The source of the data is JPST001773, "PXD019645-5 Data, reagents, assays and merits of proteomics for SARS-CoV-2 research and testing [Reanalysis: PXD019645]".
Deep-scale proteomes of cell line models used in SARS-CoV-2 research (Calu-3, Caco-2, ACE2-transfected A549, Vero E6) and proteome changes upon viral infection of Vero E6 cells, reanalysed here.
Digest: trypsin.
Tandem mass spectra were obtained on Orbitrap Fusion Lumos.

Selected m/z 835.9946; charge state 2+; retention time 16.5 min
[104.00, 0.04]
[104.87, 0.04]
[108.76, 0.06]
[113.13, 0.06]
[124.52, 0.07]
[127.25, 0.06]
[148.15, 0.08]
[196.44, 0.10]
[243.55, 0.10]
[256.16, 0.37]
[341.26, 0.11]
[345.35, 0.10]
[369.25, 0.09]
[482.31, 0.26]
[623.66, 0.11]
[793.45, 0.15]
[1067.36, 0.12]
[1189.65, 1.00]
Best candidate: GVVLLPGIEVPDLPPR
Confidence in the match: 90%
Modified residues: none
Elemental formula: C78H131N19O21
Explained intensity: 64%
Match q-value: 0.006
Measured neutral mass: 1669.975 Da
Peak assignments: 482.31 = y4; 793.45 = y7 +VPD; 1189.65 = y11; 256.16 = b3 +GVV; 369.25 = b4 +L